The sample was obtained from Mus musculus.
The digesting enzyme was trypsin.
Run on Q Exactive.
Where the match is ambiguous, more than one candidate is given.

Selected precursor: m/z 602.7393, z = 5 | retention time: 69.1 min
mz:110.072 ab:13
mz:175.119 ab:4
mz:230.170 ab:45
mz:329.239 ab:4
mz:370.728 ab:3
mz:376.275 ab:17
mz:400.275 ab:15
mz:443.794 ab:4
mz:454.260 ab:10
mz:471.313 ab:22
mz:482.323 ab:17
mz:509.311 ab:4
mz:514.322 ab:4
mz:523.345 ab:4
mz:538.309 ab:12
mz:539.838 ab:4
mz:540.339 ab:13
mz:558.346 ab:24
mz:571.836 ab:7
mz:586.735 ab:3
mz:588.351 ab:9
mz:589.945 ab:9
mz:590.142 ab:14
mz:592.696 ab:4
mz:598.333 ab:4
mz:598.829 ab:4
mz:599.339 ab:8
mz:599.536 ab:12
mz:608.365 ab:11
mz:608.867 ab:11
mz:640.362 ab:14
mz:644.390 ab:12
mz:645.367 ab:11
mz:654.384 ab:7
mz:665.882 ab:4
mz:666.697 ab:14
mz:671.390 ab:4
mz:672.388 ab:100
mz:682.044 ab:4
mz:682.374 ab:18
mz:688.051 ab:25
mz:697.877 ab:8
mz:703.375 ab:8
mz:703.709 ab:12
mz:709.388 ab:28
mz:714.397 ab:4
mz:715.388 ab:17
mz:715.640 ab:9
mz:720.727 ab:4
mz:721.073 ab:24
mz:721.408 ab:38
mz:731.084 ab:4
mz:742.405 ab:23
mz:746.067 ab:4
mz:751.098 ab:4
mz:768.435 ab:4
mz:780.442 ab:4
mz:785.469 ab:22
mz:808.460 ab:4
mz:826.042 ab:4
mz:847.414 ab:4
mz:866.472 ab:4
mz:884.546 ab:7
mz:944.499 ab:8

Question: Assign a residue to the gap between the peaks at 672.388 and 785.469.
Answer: The match is leucine or isoleucine (L/I): gap 113.081, residue mass 113.084.

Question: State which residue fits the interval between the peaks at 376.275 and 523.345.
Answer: Gap: 147.070 | Match: phenylalanine (F) | Residue mass: 147.068

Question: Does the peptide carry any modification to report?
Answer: Yes (a TMT 6/10/11-plex tag on the N-terminus, a TMT 6/10/11-plex tag on K10, a TMT 6/10/11-plex tag on K15, oxidation on M16 and a TMT 6/10/11-plex tag on K18).

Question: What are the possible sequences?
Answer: [TMT6plex]-VAASNIVQMK[TMT6plex]DDHDK[TMT6plex]M[Oxidation]FK[TMT6plex]
Estimated probability: 0.99
Runners-up: none in contention

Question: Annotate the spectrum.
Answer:
376.275 y1
523.345 y2
514.322 y4^2+
571.836 y5^2+
640.362 y6^2+
697.877 y7^2+
666.697 y10^3+
709.388 y11^3+
742.405 y12^3+
329.239 b1
400.275 b2
471.313 b3
558.346 b4
672.388 b5
785.469 b6
884.546 b7
808.460 b11^2+
482.323 y4-CH4SO^2+
539.838 y5-CH4SO^2+
608.365 y6-CH4SO^2+
665.882 y7-CH4SO^2+
540.339 b4-H2O
654.384 b5-H2O
644.390 a5
599.339 prec-NH3^5+
110.072 imm(H)
230.170 tag ion
599.536 prec-NH3^5+ 13C
608.867 y6-CH4SO^2+ 13C

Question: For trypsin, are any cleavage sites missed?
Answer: After K10 and K15; 2 in total.